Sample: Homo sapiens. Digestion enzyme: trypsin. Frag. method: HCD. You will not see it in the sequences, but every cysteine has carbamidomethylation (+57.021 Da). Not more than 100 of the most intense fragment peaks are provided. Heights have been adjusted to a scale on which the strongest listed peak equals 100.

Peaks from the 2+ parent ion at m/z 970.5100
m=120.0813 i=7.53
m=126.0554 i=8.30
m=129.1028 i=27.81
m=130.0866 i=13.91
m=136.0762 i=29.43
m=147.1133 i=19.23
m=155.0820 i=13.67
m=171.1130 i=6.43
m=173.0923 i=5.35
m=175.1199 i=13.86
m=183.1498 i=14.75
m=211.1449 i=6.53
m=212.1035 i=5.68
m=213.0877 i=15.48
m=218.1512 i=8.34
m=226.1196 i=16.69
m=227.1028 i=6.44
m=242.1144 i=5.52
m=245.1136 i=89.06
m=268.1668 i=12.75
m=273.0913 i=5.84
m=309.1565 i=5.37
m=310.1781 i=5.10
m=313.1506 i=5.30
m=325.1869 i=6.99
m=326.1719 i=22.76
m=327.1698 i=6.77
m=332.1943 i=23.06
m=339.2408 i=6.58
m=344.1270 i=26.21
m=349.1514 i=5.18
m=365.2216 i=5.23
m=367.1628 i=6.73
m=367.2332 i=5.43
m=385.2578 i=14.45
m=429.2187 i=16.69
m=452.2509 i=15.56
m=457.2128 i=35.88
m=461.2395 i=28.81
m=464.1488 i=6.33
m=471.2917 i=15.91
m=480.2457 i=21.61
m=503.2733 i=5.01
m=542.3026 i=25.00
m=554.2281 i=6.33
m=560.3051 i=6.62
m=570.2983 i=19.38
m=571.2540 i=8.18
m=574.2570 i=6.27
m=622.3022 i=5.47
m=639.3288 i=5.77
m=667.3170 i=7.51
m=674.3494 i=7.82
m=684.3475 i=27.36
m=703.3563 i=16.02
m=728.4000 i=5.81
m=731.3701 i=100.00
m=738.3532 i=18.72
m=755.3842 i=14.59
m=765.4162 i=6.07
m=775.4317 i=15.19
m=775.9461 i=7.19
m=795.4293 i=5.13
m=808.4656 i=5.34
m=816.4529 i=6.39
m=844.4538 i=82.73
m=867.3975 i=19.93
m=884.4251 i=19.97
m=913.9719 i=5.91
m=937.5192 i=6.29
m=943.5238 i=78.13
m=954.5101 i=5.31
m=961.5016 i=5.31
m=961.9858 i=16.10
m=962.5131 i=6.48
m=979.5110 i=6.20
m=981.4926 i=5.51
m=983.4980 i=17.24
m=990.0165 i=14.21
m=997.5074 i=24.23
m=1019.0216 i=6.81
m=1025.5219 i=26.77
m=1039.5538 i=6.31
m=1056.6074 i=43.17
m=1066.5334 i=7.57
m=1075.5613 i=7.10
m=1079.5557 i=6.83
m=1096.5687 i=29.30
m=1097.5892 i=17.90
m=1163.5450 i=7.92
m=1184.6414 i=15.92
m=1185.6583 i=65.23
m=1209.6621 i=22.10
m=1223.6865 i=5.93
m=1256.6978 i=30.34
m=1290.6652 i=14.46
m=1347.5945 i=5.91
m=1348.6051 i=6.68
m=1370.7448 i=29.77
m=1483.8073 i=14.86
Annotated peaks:
- y(1), 147.1133
- y(2), 218.1512
- y(3), 332.1943
- y(4), 461.2395
- y(5), 560.3051
- y(6), 674.3494
- y(7), 731.3701
- y(8), 844.4538
- y(9), 943.5238
- y(10), 1056.6074
- y(11), 1185.6583
- y(12), 1256.6978
- y(13), 1370.7448
- y(14), 1483.8073
- y(17)^2, 913.9719
- b(2), 211.1449
- b(3), 326.1719
- b(4), 457.2128
- b(5), 570.2983
- b(6), 684.3475
- b(7), 755.3842
- b(8), 884.4251
- b(9), 997.5074
- b(10), 1096.5687
- b(11), 1209.6621
- y(1)-18, 129.1028
- y(1)-17, 130.0866
- b(6)-17, 667.3170
- b(7)-17, 738.3532
- b(8)-17, 867.3975
- b(10)-17, 1079.5557
- a(2), 183.1498
- a(4), 429.2187
- a(5), 542.3026
- parent-18^2, 961.5016
- int LG, 171.1130
- int PD, 213.0877
- int PDM, 344.1270
- int PDMLN, 571.2540
Top hit: LPDMLNAEIVLGNVQ[Deamidated]NAK (very likely, 95%)
Modifications: deamidation on Q15
Formula: C84H142N22O28S
Calculated mass: 1939.0085 Da
Intensity explained: 60%
From protein: U5 small nuclear ribonucleoprotein 200 kDa helicase (SNRNP200, O75643)
Taxon: Homo sapiens
Precursor neutral mass: 1939.005 Da